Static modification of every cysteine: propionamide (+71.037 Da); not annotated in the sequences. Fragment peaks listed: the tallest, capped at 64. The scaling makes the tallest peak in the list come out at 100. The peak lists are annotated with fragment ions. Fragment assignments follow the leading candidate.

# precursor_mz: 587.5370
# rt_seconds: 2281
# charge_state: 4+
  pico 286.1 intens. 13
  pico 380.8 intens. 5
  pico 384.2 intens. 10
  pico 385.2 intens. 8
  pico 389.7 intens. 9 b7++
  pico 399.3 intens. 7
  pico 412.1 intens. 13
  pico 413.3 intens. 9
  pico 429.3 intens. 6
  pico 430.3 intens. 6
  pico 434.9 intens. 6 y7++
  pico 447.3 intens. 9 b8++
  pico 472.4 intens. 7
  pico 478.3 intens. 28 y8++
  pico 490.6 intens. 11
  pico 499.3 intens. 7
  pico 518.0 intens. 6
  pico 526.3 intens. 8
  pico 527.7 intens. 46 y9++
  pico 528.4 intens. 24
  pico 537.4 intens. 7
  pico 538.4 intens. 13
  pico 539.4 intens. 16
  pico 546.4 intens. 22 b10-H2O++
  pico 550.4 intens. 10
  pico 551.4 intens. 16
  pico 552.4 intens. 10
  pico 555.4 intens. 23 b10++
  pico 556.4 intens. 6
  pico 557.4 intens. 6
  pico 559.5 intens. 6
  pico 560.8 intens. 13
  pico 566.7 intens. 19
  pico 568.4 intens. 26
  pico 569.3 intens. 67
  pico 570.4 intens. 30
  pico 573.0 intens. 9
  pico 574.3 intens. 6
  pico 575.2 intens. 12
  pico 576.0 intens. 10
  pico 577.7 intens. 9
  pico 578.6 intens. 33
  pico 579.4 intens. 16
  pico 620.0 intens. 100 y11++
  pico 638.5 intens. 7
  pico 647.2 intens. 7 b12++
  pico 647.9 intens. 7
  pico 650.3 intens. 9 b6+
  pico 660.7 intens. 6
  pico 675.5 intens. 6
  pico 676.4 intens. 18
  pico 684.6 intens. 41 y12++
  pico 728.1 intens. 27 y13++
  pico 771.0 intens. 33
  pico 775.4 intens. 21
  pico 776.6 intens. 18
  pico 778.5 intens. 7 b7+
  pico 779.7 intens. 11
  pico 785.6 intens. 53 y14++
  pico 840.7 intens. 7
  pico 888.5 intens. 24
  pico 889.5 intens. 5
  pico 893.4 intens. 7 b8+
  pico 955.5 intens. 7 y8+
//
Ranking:
1) GYRDSAQDSEAIVSINHEVTR (confidence 90%)
Modified residues: none
Theoretical neutral mass: 2346.1200 Da
Intensity explained: 38%
Bond coverage: 8 of 20

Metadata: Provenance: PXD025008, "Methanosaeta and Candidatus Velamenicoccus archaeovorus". Conditions of this sample: run type: fraction series; organism: Methanosaeta and Candidatus Velamenicoccus archaeovorus (enrichment culture); material: cells; medium: methanogenic medium with limonene as carbon source; extract: 10 000 S pellet (10kS cells); fraction: gel slice 04. Digestion was done with trypsin. Tandem mass spectra were obtained on LTQ Orbitrap Velos by means of CID fragmentation. Fragments were measured at unit resolution, so match them within 0.5 m/z.